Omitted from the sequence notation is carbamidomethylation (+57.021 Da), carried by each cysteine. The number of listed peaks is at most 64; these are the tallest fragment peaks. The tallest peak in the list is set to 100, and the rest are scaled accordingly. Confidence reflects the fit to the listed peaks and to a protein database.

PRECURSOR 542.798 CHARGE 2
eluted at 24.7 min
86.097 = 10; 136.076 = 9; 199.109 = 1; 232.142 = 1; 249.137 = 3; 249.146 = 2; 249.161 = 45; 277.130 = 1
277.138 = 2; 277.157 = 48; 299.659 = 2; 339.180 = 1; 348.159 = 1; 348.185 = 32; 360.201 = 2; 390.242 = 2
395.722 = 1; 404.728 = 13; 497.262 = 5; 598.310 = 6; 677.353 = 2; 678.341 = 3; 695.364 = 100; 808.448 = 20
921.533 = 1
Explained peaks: 232.142 = y2 +GR; 360.201 = y3 +Q; 497.262 = y4 +H; 249.137 = y4^2; 598.310 = y5 +T; 299.659 = y5^2; 695.364 = y6 +P; 348.185 = y6^2; 808.448 = y7 +I; 404.728 = y7^2; 921.533 = y8 +I; 277.157 = b2 +YI; 390.242 = b3 +I; 677.353 = y6-H2O; 678.341 = y6-NH3; 339.180 = y6-H2O^2; 395.722 = y7-H2O^2; 249.161 = a2; 199.109 = int(PT); 86.097 = L/I immonium; 136.076 = Y immonium
Proposed sequence: YIIPTHQGR
ID confidence: almost certain
PTMs: none
Chemical formula: C49H77N15O13
Theoretical neutral mass: 1083.5825 Da
Explained intensity: 98%
Bonds covered: 7 of 8
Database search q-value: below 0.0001
Observed mass: 1083.581 Da
Order not fixed by the main ion series: G8-R9

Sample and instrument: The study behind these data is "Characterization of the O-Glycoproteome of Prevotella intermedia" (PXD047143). Origin (species): Prevotella intermedia ATCC 25611 = DSM 20706. Experimental condition: strain: ATCC 25611. Cleavage enzyme: trypsin. Data were collected on Orbitrap Fusion Lumos.